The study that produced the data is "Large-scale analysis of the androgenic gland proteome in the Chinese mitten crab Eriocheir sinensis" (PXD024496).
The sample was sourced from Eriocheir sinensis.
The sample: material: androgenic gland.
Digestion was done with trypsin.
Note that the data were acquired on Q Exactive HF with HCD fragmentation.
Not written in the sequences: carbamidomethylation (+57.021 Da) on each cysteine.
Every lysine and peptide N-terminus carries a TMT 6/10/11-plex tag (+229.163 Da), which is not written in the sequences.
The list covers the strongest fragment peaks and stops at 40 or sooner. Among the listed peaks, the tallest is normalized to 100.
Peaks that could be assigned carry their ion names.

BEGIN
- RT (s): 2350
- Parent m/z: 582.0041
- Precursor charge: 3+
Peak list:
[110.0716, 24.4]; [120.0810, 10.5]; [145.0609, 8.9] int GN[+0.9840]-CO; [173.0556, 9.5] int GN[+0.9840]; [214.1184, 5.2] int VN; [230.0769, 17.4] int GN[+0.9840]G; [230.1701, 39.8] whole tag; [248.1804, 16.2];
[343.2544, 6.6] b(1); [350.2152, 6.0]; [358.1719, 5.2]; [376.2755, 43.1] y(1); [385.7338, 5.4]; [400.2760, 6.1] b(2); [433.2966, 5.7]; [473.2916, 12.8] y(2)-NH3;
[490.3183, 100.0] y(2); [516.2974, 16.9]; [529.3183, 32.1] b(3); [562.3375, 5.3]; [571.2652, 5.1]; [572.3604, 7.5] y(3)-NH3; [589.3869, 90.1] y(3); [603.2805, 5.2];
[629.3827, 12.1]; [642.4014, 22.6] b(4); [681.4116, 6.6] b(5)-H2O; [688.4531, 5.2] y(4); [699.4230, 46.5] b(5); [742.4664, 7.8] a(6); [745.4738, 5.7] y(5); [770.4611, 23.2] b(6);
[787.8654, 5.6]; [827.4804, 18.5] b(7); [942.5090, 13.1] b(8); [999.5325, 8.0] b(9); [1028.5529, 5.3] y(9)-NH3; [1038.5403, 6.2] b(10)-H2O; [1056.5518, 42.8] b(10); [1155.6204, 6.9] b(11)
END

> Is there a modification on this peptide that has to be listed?
Yes, it bears deamidation on N8.

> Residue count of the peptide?
The peptide is 14 residues long.

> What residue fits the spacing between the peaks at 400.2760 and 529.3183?
Measured gap 129.0423 versus residue mass 129.0426: a match to glutamate (E).

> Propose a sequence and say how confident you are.
1. LGELGAGN[+0.9840]GGVVNK [0.99]

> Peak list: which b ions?
b1, b2, b3, b4, b5, b6, b7, b8, b9, b10 and b11.

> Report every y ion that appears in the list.
y1, y2, y3, y4 and y5.

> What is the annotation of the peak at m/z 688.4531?
The signal at m/z 688.4531 is annotated y(4): the last 4 residues (VVNK), charge 1+.

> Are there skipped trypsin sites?
There are none.